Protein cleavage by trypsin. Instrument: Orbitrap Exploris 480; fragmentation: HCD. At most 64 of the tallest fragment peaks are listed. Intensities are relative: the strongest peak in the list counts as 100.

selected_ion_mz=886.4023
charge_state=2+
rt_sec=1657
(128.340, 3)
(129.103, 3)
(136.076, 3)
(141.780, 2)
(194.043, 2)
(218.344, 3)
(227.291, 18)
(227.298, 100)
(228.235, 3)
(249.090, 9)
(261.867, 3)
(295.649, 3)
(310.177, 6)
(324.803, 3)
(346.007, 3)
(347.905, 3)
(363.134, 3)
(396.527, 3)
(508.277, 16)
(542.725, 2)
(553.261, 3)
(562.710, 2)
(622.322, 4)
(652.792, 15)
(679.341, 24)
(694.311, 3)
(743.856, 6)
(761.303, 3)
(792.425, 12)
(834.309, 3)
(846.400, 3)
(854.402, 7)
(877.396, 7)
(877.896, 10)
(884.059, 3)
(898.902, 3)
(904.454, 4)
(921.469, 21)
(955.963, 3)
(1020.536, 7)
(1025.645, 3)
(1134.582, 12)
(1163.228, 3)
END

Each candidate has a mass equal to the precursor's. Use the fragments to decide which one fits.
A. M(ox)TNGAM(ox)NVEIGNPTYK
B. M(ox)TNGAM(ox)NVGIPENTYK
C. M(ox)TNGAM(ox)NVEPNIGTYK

Answer: A
The b and y ions that match come to 10 for A, 6 for B and 7 for C.

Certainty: 99%
Explained peaks: y2 310.177, y4 508.277, y5 622.322, y6 679.341, y7 792.425, y8 921.469, y9 1020.536, y10 1134.582, b2 249.090, b3 363.134, y1-H2O 129.103, b8-NH3 834.309, p-CH4SO++ 854.402, p-H2O++ 877.396, p-NH3++ 877.896, immonium Y 136.076